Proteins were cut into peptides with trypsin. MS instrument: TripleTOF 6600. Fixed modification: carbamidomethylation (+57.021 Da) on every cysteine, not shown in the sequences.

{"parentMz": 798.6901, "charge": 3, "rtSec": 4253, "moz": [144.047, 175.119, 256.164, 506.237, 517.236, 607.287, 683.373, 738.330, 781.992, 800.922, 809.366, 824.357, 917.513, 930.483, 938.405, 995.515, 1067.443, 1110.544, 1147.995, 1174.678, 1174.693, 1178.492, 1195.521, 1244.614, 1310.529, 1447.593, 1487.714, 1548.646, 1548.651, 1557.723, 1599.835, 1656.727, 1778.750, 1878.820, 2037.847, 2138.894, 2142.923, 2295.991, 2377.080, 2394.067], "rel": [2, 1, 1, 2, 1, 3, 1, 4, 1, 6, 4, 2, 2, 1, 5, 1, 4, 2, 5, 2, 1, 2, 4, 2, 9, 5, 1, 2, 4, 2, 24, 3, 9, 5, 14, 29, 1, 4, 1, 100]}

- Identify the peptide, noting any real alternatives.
  VGVTCVMVTHDQEEAMTMAER - 99%

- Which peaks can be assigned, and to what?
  {"175.12": "y1 +R", "506.24": "y4 +MAE", "607.29": "y5 +T", "738.33": "y6 +M", "809.37": "y7 +A", "938.41": "y8 +E", "1067.44": "y9 +E", "1195.52": "y10 +Q", "1310.53": "y11 +D", "1447.59": "y12 +H", "1548.65": "y13 +T", "824.36": "y14++ +V", "1778.75": "y15 +M", "2037.85": "y17 +CV", "2138.89": "y18 +T", "1148.00": "y20++ +GV", "256.16": "b3 +VGV", "517.24": "b5 +TC", "1656.73": "b15", "1178.49": "y10-NH3", "2394.07": "parent"}

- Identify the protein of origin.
  Spermidine/putrescine import ATP-binding protein PotA (potA_6, A0A8H2RT14), residues 231 to 251; number of other genes with the same peptide: 9.